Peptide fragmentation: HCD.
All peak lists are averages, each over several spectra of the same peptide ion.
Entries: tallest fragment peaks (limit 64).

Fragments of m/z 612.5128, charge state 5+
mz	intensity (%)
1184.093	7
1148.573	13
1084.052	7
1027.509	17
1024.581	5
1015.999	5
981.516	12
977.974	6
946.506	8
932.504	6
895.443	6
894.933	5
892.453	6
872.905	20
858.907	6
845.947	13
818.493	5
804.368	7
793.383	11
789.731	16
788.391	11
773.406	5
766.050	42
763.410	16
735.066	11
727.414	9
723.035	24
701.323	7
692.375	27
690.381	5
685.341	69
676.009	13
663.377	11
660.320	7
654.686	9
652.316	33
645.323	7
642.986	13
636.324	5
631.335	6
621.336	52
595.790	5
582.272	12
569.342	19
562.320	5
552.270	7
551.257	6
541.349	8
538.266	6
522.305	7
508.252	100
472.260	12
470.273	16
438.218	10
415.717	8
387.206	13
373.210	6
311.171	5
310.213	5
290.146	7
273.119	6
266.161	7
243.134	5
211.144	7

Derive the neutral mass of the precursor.
Applying (m/z − 1.00728) × 5 yields 3057.528 Da.

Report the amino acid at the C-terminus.
The residue is arginine (R).

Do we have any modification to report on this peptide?
Yes - carbamidomethylation on C10 and carbamidomethylation on C13.

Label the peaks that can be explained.
290.146 y_2 | 508.252 y_4 | 621.336 y_5 | 311.171 y_5^2 | 692.375 y_6 | 763.410 y_7 | 892.453 y_8 | 266.161 b_2 | 660.320 b_6 | 773.406 b_7 | 387.206 b_7^2 | 415.717 b_8^2 | 472.260 b_9^2 | 552.270 b_10^2 | 595.790 b_11^2 | 645.323 b_12^2 | 804.368 b_15^2 | 872.905 b_16^2 | 582.272 b_16^3 | 977.974 b_18^2 | 652.316 b_18^3 | 1027.509 b_19^2 | 685.341 b_19^3 | 1084.052 b_20^2 | 723.035 b_20^3 | 1148.573 b_21^2 | 766.050 b_21^3 | 1184.093 b_22^2 | 789.731 b_22^3 | 273.119 y_2-NH3 | 438.218 y_8-NH3^2 | 636.324 b_12-H2O^2 | 211.144 internal-PL | 243.134 internal-IE | 310.213 internal-PLV

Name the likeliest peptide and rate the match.
HKAGEHIGIC(+57.02)SVC(+57.02)SAHPLVIEAALAFDR
Conf.: 99%

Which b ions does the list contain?
b2, b6, b7, b8, b9, b10, b11, b12, b15, b16, b18, b19, b20, b21 and b22.